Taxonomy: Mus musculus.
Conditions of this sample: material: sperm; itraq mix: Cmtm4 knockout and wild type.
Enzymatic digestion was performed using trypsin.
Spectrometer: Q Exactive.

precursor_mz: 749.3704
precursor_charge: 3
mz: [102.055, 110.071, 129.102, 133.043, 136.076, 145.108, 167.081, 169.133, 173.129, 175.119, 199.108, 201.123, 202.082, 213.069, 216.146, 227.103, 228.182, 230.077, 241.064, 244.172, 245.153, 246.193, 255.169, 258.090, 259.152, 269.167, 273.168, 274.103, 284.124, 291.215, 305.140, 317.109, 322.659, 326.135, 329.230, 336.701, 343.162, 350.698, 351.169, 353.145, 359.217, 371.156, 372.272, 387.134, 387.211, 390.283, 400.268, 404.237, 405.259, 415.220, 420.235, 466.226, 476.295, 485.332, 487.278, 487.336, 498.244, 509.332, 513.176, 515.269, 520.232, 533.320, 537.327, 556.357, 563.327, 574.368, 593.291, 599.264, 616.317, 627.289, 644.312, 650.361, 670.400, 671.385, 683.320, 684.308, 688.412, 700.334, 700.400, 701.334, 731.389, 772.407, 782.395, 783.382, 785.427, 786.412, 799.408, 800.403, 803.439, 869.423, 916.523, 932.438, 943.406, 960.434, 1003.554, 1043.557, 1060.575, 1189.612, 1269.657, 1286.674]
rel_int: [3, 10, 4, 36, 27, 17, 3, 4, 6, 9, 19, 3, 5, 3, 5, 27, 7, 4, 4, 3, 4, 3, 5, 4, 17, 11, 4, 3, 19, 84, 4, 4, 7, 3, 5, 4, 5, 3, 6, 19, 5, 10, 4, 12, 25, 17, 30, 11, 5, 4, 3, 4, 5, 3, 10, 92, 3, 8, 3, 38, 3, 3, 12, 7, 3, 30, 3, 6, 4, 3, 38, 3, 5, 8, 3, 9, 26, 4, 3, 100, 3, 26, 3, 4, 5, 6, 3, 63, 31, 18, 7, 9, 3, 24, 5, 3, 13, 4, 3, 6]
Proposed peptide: [iTRAQ4plex]-NQQEGVC[Carbamidomethyl]PEGSIDNSPVK[iTRAQ4plex]
Assignment confidence: 0.99
Next best: none found
PTMs: an iTRAQ 4-plex tag on the N-terminus, carbamidomethylation on C7 and an iTRAQ 4-plex tag on K18
Elemental formula: C87[13C]6H152N26[15N]2O34S
Calculated mass: 2245.0888 Da
Intensity explained: 76%
Taxon: Mus musculus
Precursor neutral mass: 2245.089 Da
Order not fixed by the main ion series: none
Peak assignments: 102.055 imm E | 133.043 imm C(cam) | 145.108 intact tag | 173.129 SI-CO internal | 199.108 PE-CO internal | 201.123 SI internal | 202.082 NS internal | 227.103 PE internal | 230.077 DN internal | 244.172 y3++ | 258.090 C[Carbamidomethyl]P internal | 259.152 b1 | 274.103 EGS internal | 284.124 PEG internal | 291.215 y1 | 317.109 DNS internal | 343.162 IDN internal | 359.217 a2 | 371.156 PEGS internal | 372.272 y2-H2O | 387.134 C[Carbamidomethyl]PE internal | 387.211 b2 | 390.283 y2 | 487.278 a3 | 487.336 y3 | 498.244 b3-NH3 | 515.269 b3 | 556.357 y4-H2O | 574.368 y4 | 599.264 PEGSID internal | 616.317 a4 | 627.289 b4-NH3 | 644.312 b4 | 670.400 y5-H2O | 671.385 y5-NH3 | 683.320 b5-H2O | 684.308 b5-NH3 | 688.412 y5 | 701.334 b5 | 772.407 a6 | 782.395 b6-H2O | 783.382 b6-NH3 | 785.427 y6-H2O | 786.412 y6-NH3 | 800.403 b6 | 803.439 y6 | 916.523 y7 | 932.438 a7 | 943.406 b7-NH3 | 960.434 b7 | 1003.554 y8 | 1043.557 y9-NH3 | 1060.575 y9 | 1189.612 y10 | 1286.674 y11